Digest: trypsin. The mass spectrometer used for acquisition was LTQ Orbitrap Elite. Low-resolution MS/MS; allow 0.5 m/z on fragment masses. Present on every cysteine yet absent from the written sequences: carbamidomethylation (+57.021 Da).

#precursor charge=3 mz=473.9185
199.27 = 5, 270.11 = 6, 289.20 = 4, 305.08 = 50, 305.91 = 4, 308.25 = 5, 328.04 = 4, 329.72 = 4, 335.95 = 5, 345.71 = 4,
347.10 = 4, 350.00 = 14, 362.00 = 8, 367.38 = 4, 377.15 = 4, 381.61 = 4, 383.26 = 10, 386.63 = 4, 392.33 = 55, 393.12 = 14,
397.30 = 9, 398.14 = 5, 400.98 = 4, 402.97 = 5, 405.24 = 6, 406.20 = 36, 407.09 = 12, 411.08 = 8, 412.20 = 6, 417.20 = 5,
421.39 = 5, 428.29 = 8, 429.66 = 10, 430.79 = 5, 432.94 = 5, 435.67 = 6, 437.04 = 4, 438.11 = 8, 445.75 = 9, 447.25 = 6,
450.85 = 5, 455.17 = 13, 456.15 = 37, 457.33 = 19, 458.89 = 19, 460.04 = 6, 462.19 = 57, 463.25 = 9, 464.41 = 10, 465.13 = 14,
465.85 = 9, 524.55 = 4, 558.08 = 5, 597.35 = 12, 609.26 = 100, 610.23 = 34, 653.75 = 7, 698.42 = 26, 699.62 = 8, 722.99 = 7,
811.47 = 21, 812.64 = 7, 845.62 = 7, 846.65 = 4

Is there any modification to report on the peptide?
No, nothing to report.

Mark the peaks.
a2 199.27
y5^2 305.08
b5^2 350.00
y6^2 362.00
b3 383.26
b6-H2O^2 397.30
y3 405.24
b6^2 406.20
b10^3 429.66
y7-H2O^2 445.75
y7^2 455.17
y4 462.19
y4+i 463.25
y9^2 597.35
y5 609.26
y5+i 610.23
b5 698.42
b5+i 699.62
b6 811.47
b6+i 812.64

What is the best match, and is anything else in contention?
IIREWLFGRDD
Confidence in the match: 0.99
Also possible: none